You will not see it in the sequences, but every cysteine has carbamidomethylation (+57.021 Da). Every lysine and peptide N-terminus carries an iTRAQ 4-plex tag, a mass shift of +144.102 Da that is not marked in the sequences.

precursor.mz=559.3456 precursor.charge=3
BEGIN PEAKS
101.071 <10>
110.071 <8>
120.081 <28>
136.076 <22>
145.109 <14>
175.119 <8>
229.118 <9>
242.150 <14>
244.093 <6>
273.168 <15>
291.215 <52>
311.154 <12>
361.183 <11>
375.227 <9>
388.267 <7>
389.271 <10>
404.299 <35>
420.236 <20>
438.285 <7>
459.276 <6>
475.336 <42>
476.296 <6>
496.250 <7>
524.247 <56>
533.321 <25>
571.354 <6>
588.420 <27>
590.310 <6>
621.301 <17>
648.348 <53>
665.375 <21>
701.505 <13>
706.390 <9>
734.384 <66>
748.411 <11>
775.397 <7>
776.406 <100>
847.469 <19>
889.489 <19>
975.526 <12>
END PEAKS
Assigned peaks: y(1) +K at 291.215 | y(2) +L at 404.299 | y(3) +A at 475.336 | y(4) +L at 588.420 | y(5) +L at 701.505 | b(2) +SE at 361.183 | b(3) +Y at 524.247 | b(4) +P at 621.301 | b(5) +I at 734.384 | b(6) +I at 847.469 | b(7) +Q at 975.526 | a(3) at 496.250 | a(5) at 706.390 | internal-IQ at 242.150 | imm(Q) at 101.071 | imm(Y) at 136.076 | tag ion at 145.109
Candidates:
1) SEYPIIQLLALK, 99%
Chemical formula: C74[13C]6H134N16[15N]2O20 | Explained intensity: 52% | Bond coverage: 10 of 11 | Species: Mus musculus | Order not fixed by the main ion series: S1-E2

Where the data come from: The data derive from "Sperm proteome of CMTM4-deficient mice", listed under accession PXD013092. The sample analysed here came from Mus musculus. Recorded for this sample: material: sperm; itraq mix: Cmtm4 knockout and wild type. Proteolytic enzyme: trypsin. The spectra were recorded on Q Exactive.